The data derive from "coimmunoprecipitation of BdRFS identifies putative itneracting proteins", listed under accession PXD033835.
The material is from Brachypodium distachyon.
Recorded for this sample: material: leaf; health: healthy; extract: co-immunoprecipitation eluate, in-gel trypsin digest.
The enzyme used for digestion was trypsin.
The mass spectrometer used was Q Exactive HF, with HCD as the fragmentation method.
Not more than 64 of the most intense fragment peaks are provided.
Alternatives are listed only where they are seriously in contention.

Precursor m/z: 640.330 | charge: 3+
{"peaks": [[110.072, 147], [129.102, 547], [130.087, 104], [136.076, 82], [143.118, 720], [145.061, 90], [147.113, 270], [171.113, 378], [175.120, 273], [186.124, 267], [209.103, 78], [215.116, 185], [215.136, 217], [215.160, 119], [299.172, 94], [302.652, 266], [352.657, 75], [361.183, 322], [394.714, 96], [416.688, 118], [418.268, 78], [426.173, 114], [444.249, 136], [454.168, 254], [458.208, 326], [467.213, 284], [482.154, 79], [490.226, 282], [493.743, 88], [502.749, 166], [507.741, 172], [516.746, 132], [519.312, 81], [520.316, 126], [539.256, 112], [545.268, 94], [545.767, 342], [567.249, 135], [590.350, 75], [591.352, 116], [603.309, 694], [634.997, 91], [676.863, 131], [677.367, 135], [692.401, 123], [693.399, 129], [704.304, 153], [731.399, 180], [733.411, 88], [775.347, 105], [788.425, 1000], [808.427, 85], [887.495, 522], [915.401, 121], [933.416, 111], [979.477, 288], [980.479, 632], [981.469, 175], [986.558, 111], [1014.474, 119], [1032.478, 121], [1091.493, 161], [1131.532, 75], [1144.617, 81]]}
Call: SGGDHIHAGTVVGKLEGER (prob. 0.99)
Modifications: none | Formula: C80H131N27O28 | Monoisotopic mass: 1917.9657 Da | Cleavages seen: 15 of 18 | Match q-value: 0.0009 | Peptide ends: one end was not made by the enzyme
Ions assigned: 788.425 -> y7, 603.309 -> y5, 887.495 -> y8, 458.208 -> b10-18^2+, 361.183 -> y3, 467.213 -> b10^2+, 490.226 -> y4, 175.120 -> y1, 186.124 -> internal-GK, 454.168 -> b5, 731.399 -> y6, 507.741 -> b11-18^2+, 704.304 -> b7, 110.072 -> imm. H, 444.249 -> y8^2+, 677.367 -> y13^2+ M+1, 567.249 -> b6, 516.746 -> b11^2+, 676.863 -> y13^2+, 915.401 -> b10-18, 1032.478 -> b11, 1014.474 -> b11-18, 416.688 -> b9^2+, 426.173 -> a5, 539.256 -> a6, 933.416 -> b10, 986.558 -> y9, 775.347 -> b8, 394.714 -> y7^2+, 145.061 -> b2, 733.411 -> y14^2+, 808.427 -> b17^2+, 1144.617 -> y11, 209.103 -> internal-HA, 352.657 -> b7^2+, 1131.532 -> b12